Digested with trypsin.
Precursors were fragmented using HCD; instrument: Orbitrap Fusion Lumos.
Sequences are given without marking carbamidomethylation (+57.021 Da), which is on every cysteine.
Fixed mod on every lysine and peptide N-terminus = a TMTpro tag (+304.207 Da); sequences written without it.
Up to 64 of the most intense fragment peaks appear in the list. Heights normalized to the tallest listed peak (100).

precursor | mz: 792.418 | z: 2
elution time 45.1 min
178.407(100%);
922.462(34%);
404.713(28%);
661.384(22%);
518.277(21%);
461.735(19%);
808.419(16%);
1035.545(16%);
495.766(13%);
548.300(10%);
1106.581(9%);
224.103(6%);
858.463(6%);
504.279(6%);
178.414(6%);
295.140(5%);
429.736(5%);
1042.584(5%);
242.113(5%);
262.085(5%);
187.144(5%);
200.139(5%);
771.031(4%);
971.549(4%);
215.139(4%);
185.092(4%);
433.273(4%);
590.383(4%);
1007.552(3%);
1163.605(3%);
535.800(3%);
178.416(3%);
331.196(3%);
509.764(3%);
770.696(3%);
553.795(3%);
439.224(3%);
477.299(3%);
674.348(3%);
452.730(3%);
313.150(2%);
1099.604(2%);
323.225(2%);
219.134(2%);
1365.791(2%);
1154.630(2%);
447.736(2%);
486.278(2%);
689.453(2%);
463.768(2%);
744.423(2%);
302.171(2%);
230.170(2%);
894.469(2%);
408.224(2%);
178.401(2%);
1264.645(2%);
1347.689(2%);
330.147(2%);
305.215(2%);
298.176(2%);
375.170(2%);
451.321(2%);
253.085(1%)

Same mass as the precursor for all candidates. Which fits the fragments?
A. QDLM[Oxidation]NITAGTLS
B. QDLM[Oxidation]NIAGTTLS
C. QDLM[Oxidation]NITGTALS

Option B. Ion types: b and y; matched: 8 for A, 10 for B and 7 for C.

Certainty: 0.99
Annotation: 219.134 y2, 433.273 b1, 548.300 b2, 661.384 b3, 808.419 b4, 922.462 b5, 1035.545 b6, 1106.581 b7, 1163.605 b8, 1264.645 b9, 302.171 y3-H2O, 744.423 b4-CH4SO, 858.463 b5-CH4SO, 971.549 b6-CH4SO, 1042.584 b7-CH4SO, 1099.604 b8-CH4SO, 1347.689 b10-H2O, 894.469 a5, 1007.552 a6, 375.170 internal LM[Oxidation]N, 305.215 cleaved tag